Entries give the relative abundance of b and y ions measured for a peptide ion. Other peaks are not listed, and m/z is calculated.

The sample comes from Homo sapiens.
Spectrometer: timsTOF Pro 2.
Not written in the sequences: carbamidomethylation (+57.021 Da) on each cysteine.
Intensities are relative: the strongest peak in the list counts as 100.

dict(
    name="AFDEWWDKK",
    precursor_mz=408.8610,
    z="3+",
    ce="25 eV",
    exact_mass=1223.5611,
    mz_values=[503.735, 576.314, 649.262, 762.393, 891.436, 1006.463],
    intensity_values=[100.0, 40.9, 41.4, 42.5, 69.0, 33.7],
    annotation=["y7^2", "y4", "b5", "y5", "y6", "y7"]
)

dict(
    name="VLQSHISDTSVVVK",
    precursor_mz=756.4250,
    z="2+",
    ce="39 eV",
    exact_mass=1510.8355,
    mz_values=[213.160, 565.309, 632.398, 678.393, 834.457, 880.452, 947.541, 981.500, 1068.532, 1171.632, 1365.737],
    intensity_values=[91.1, 100.0, 56.0, 71.6, 58.2, 88.8, 34.3, 41.8, 53.0, 69.4, 94.0],
    annotation=["b2", "b5", "y6", "b6", "y8", "b8", "y9", "b9", "b10", "y11", "b13"]
)

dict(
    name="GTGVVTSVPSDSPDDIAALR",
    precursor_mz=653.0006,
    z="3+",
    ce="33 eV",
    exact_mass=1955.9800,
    mz_values=[430.277, 435.738, 479.254, 543.361, 602.314, 628.810, 658.388, 701.383, 773.415, 870.468, 871.452, 1256.612],
    intensity_values=[92.3, 84.5, 84.0, 44.3, 52.1, 71.1, 100.0, 46.4, 43.3, 39.7, 77.8, 42.8],
    annotation=["y4", "y8^2", "y9^2", "y5", "b7", "y12^2", "y6", "b8", "y7", "y8", "y17^2", "y12"]
)

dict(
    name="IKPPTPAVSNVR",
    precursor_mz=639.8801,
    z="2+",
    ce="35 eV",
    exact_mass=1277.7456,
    mz_values=[339.239, 388.230, 574.331, 645.368, 742.421, 843.468, 940.521, 1037.574],
    intensity_values=[36.5, 48.6, 51.5, 46.1, 100.0, 39.8, 28.2, 51.0],
    annotation=["b3", "y3", "y5", "y6", "y7", "y8", "y9", "y10"]
)

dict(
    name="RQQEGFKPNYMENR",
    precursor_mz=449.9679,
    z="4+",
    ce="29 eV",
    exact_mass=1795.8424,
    mz_values=[285.167, 289.162, 418.204, 462.206, 542.268, 543.278, 549.245, 599.290, 599.787, 712.308, 746.358, 826.351, 874.453, 923.404, 1051.499],
    intensity_values=[62.0, 55.2, 98.4, 94.3, 100.0, 46.9, 66.2, 32.8, 55.7, 56.8, 65.6, 44.8, 42.2, 62.0, 41.7],
    annotation=["b2", "y2", "y3", "y7^2", "b4", "b9^2", "y4", "b5", "y9^2", "y5", "b6", "y6", "b7", "y7", "y8"]
)

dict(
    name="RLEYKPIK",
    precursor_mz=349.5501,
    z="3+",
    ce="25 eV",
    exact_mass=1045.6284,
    mz_values=[260.197, 270.192, 357.250, 394.227, 399.235, 450.769, 485.345, 562.298, 648.408, 690.393, 777.451],
    intensity_values=[26.8, 27.4, 21.4, 31.0, 100.0, 6.8, 14.7, 77.4, 17.7, 48.6, 11.9],
    annotation=["y2", "b2", "y3", "b6^2", "b3", "b7^2", "y4", "b4", "y5", "b5", "y6"]
)

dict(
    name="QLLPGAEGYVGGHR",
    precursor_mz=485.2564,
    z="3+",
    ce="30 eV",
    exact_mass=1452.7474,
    mz_values=[242.150, 355.234, 369.199, 373.191, 426.221, 437.712, 473.230, 509.308, 525.289, 550.268, 580.345, 606.810, 640.325, 688.353, 709.388, 745.374, 766.409, 874.417, 945.454, 1002.475, 1099.528],
    intensity_values=[41.3, 29.7, 68.5, 50.5, 100.0, 44.2, 91.8, 26.2, 73.8, 59.3, 54.0, 50.5, 12.9, 26.5, 39.7, 59.0, 3.2, 42.3, 28.4, 31.9, 22.4],
    annotation=["b2", "b3", "y3", "y7^2", "y4", "y8^2", "y9^2", "b5", "y5", "y11^2", "b6", "y12^2", "b13^2", "y6", "b7", "y7", "b8", "y8", "y9", "y10", "y11"]
)

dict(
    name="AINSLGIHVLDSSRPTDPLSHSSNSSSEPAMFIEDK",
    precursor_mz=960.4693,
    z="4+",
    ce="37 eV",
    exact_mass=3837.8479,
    mz_values=[504.266, 651.335, 782.375, 806.452, 888.966, 905.520, 926.905, 937.492, 950.465, 1031.973],
    intensity_values=[83.7, 31.9, 58.1, 52.5, 96.2, 50.0, 65.6, 100.0, 65.0, 84.4],
    annotation=["y4", "y5", "y6", "b8", "b17^2", "b9", "y17^2", "b18^2", "y8", "y19^2"]
)

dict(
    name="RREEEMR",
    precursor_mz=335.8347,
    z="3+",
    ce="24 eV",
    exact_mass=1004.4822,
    mz_values=[306.159, 350.672, 425.198, 435.202, 442.252, 564.245, 571.295, 693.287, 831.378],
    intensity_values=[40.5, 37.9, 49.7, 100.0, 21.0, 28.7, 33.3, 23.6, 32.6],
    annotation=["y2", "b5^2", "y6^2", "y3", "b3", "y4", "b4", "y5", "b6"]
)